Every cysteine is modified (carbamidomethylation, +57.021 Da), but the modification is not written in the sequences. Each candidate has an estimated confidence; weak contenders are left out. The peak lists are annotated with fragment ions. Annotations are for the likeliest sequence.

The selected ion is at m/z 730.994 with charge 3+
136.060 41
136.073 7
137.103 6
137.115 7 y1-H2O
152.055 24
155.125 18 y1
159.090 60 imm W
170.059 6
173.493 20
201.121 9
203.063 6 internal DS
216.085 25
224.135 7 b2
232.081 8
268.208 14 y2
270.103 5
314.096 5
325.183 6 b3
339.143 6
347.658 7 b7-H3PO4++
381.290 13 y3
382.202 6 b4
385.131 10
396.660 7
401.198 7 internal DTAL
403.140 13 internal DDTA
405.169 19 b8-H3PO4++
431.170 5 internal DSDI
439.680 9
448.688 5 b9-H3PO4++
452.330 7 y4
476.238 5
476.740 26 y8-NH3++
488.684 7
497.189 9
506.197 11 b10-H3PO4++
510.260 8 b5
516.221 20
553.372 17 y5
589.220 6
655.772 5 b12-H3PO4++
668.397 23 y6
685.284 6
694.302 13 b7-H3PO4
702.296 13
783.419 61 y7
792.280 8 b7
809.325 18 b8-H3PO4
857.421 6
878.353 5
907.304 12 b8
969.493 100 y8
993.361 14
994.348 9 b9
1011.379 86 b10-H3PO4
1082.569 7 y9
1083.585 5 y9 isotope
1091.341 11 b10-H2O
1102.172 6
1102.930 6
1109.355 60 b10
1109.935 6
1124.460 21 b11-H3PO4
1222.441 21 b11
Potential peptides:
* R(+10)GTGQS(ph)DDSDIWDDTALIK(+8) - very high, 99%
Modifications: a heavy SILAC label on R1, phosphorylation on S6 and a heavy SILAC label on K19
Elemental formula: C75[13C]12H138N19[15N]6O38P
Theoretical neutral mass: 2189.9597 Da
Share of listed intensity explained: 71%
Bonds covered: 16 of 18
Protein: Survival motor neuron protein (SMN1, Q16637)
Position in protein: 23-41
Species: Homo sapiens
Residues whose order the peaks leave open: R1-G2, S6-D7

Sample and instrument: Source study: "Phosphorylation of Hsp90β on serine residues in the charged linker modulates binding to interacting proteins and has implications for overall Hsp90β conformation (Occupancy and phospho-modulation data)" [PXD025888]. Sample source (organism): Homo sapiens. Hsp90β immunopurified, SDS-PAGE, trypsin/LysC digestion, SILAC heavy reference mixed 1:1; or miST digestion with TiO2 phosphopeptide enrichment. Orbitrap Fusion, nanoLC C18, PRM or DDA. Data acquired on Orbitrap Fusion.